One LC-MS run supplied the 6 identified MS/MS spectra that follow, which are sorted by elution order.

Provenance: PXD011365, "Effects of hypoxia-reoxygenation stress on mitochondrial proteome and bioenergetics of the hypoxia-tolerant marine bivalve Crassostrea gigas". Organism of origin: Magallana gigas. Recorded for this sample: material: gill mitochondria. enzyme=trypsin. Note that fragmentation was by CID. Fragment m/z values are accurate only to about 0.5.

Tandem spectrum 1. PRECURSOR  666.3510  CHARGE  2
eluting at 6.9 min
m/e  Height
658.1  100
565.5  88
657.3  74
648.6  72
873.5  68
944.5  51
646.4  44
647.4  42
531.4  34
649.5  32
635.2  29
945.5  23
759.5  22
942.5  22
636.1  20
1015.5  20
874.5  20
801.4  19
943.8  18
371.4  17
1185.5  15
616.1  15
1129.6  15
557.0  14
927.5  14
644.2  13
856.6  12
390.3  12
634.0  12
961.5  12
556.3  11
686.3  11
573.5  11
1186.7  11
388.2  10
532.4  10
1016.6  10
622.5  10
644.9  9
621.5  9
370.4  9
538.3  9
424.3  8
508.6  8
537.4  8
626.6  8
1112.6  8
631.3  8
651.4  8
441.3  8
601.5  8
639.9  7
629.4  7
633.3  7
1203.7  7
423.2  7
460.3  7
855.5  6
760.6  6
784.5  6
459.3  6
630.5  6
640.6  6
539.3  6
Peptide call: TTNAANIDANKAK (confident, 99%)
PTMs: none
Theoretical neutral mass: 1330.6841 Da
Cleavages seen: 10 of 12
Order taken from the database: N10-A12
Peak assignments: b4 = 388.2, b5-H2O = 441.3, b5 = 459.3, y4 = 460.3, y10^2 = 508.6, y5 = 531.4, y5 M+1 = 532.4, b6-NH3 = 556.3, y11^2 = 565.5, y12^2 = 616.1, y6-NH3 = 629.4, y6 = 646.4, precursor-H2O^2 = 657.3, b7 = 686.3, y7 = 759.5, y7 M+1 = 760.6, b8-NH3 = 784.5, b8 = 801.4, y8 = 873.5, y8 M+1 = 874.5, y9-NH3 = 927.5, y9 = 944.5, y9 M+1 = 945.5, y10 = 1015.5, y10 M+1 = 1016.6, y11-NH3 = 1112.6, y11 = 1129.6, b12 = 1185.5

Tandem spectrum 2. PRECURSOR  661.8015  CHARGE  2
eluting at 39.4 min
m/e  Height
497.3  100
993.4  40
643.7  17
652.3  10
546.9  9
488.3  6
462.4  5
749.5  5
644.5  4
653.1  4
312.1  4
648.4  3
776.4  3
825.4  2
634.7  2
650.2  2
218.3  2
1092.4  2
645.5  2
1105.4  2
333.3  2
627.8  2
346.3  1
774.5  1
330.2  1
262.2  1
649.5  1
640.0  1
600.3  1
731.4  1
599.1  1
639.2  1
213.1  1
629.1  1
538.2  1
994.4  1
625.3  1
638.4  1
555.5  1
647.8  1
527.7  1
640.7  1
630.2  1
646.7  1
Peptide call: ETVPM[Oxidation]TWEDAK (confident, 99%)
PTMs: oxidation on M5
Theoretical neutral mass: 1321.5860 Da
Cleavages seen: 5 of 10
Order taken from the database: E1-T2, P4-M5, E8-K11
Peak assignments: b3-H2O = 312.1, y4 = 462.4, y8-H2O^2 = 488.3, y8^2 = 497.3, y9^2 = 546.9, y5 = 648.4, y5 M+1 = 649.5, precursor-H2O^2 = 652.3, y6 = 749.5, y8 = 993.4, y8 M+1 = 994.4

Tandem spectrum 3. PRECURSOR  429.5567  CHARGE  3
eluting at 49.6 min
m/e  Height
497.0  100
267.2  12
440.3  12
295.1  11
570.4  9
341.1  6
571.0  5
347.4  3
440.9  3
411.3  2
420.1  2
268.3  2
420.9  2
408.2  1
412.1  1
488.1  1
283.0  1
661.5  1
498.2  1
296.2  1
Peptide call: FFLGEENFRK (confident, 99%)
PTMs: none
Theoretical neutral mass: 1285.6455 Da
Cleavages seen: 4 of 9
Order taken from the database: G4-E5, E6-K10
Peak assignments: a2 = 267.2, b2 = 295.1, y5^2 = 347.4, y7^2 = 440.3, y8^2 = 497.0, y9^2 = 570.4

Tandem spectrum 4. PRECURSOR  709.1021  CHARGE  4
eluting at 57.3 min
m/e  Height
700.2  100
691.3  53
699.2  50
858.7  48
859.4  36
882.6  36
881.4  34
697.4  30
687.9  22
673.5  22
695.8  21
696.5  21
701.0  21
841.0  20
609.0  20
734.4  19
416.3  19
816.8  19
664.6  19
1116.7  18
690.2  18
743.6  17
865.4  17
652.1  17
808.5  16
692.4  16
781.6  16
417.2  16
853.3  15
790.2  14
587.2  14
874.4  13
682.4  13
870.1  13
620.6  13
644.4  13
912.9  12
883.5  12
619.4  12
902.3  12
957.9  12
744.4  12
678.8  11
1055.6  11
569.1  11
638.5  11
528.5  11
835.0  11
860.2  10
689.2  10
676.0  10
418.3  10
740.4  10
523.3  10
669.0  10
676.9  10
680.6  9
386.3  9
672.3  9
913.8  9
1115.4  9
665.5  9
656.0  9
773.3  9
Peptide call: IQAVDADDKVPNNVVTYAMTTNSPNR (probable, 90%)
PTMs: none
Theoretical neutral mass: 2832.3712 Da
Cleavages seen: 5 of 25
Source protein: Protocadherin Fat 4 (CGI_10011029, K1QB61)
Location: 1740-1765
Order taken from the database: I1-V10, P11-N13, T16-T21, N22-S23, P24-R26
Peak assignments: y3 = 386.3, b10^2 = 528.5, y5 = 587.2, b13^2 = 691.3, b15^2 = 790.2, b10 = 1055.6

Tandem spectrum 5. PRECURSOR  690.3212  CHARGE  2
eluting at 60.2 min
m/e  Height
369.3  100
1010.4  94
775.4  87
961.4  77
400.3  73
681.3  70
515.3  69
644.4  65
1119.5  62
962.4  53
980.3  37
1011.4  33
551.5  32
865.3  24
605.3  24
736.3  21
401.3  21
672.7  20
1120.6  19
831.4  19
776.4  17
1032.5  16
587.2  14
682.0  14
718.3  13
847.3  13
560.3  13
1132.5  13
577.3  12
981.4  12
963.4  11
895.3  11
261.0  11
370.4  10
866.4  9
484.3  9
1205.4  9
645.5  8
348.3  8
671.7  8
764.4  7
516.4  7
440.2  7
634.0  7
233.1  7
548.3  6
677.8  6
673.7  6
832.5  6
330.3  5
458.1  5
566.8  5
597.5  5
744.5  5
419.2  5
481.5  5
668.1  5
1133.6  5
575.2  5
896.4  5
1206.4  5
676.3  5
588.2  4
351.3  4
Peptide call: LFSAWMEDPQR (probable, 90%)
PTMs: none
Theoretical neutral mass: 1378.6340 Da
Cleavages seen: 9 of 10
Source protein: Aminopeptidase N (A0A8W8MFB7)
Location: 815-825
Order taken from the database: P9-Q10
Peak assignments: a2 = 233.1, b2 = 261.0, b3-H2O = 330.3, b3 = 348.3, y3 = 400.3, b4 = 419.2, y4 = 515.3, y4 M+1 = 516.4, y9^2 = 560.3, b5 = 605.3, y10^2 = 634.0, y5 = 644.4, y5 M+1 = 645.5, precursor-H2O^2 = 681.3, b6-H2O = 718.3, b6 = 736.3, y6 = 775.4, y6 M+1 = 776.4, b7 = 865.3, b7 M+1 = 866.4, y7 = 961.4, y7 M+1 = 962.4, b8 = 980.3, b8 M+1 = 981.4, y8 = 1032.5, y9 = 1119.5, y9 M+1 = 1120.6, b10 = 1205.4, b10 M+1 = 1206.4

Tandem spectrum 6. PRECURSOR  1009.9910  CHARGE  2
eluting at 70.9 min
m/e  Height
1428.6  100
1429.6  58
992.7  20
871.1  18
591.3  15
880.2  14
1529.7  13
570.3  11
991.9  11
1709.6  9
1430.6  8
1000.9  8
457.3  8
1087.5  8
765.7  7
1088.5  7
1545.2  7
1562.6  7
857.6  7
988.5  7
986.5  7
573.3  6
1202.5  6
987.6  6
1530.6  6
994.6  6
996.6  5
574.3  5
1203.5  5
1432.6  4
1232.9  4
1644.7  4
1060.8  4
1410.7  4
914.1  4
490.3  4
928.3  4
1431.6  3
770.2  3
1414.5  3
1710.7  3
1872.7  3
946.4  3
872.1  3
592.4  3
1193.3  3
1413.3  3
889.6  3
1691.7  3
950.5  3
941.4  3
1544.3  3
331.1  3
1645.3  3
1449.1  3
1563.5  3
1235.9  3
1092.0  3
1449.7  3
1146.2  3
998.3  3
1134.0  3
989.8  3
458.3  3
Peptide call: FLNDTPEDTESSILFYK (probable, 90%)
PTMs: none
Theoretical neutral mass: 2017.9521 Da
Cleavages seen: 13 of 16
Source protein: AAA+ ATPase domain-containing protein (A0A8W8KA57)
Location: 43-59
Order taken from the database: F1-L2, P6-E7, S12-I13
Peak assignments: y3 = 457.3, y3 M+1 = 458.3, b4 = 490.3, y4 = 570.3, b5-H2O = 573.3, b5 = 591.3, b5 M+1 = 592.4, y6 = 770.2, y7 = 857.6, y15-H2O^2 = 871.1, y15^2 = 880.2, y8 = 986.5, precursor-H2O^2 = 1000.9, y9 = 1087.5, y10 = 1202.5, y10 M+1 = 1203.5, y12-H2O = 1410.7, y12 = 1428.6, y12 M+1 = 1429.6, b13-NH3 = 1432.6, b13 = 1449.7, y13 = 1529.7, y13 M+1 = 1530.6, b14 = 1562.6, b14 M+1 = 1563.5, y14 = 1644.7, b15-H2O = 1691.7, b15 = 1709.6, b15 M+1 = 1710.7, b16 = 1872.7